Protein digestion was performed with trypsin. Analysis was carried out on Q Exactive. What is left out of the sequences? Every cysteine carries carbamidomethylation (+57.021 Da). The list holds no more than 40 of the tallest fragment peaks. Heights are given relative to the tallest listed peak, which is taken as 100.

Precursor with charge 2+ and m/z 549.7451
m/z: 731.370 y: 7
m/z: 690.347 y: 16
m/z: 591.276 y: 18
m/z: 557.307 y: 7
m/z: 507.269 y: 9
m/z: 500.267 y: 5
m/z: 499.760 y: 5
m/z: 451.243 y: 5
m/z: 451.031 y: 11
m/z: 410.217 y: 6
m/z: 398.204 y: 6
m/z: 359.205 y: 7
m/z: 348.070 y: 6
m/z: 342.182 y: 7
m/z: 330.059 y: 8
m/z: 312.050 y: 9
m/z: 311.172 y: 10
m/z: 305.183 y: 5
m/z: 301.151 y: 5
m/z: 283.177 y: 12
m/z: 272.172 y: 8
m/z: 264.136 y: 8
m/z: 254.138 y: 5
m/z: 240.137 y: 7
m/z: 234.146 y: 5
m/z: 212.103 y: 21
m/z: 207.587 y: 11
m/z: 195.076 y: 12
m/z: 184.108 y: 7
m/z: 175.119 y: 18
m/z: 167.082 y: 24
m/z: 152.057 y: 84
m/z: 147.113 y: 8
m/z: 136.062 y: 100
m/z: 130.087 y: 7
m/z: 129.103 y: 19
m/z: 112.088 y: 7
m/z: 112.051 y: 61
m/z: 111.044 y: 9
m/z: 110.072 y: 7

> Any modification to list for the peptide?
Yes, it has phosphorylation on S2.

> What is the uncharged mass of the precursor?
It comes to 1097.476 Da, via (m/z − 1.00728) × 2.

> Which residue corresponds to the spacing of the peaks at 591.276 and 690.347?
With a residue mass of 99.068, valine (V) matches the gap of 99.071.

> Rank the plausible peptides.
AS(ph)AVVGGGDASK
Assignment confidence: 99%

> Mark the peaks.
147.113 → y1
234.146 → y2
305.183 → y3
591.276 → y7
690.347 → y8
129.103 → y1-18
130.087 → y1-17
212.103 → b3-98
311.172 → b4-98

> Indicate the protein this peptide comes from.
Na(+)/H(+) antiporter 2 (NCU00430, Q7RXS9), residues 778 to 789.

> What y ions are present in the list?
y1, y2, y3, y7 and y8.

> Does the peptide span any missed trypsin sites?
None present.

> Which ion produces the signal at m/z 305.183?
The ion y3 accounts for m/z 305.183: the last 3 residues (ASK), charge 1+.